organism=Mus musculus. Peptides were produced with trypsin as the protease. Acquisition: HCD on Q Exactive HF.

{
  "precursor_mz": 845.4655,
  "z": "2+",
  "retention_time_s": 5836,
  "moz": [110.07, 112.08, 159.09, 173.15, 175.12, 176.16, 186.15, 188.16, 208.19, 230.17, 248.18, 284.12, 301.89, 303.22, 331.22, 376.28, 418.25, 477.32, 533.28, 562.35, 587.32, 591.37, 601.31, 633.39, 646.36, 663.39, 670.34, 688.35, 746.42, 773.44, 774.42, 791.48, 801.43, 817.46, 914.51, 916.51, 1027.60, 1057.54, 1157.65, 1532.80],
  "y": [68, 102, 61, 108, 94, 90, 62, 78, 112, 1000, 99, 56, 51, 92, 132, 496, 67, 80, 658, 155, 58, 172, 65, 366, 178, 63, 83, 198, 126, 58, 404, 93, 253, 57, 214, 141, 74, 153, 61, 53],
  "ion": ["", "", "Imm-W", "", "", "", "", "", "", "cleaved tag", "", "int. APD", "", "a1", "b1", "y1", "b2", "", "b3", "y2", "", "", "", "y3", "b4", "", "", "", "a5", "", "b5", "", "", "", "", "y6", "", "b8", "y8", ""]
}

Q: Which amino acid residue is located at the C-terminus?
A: Lysine, written K.

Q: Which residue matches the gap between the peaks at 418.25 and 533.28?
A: The spacing of 115.03 matches aspartate (D), whose residue mass is 115.03.

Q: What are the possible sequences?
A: (+229.16)-TSDLQAPDAWK(+229.16) (almost certain)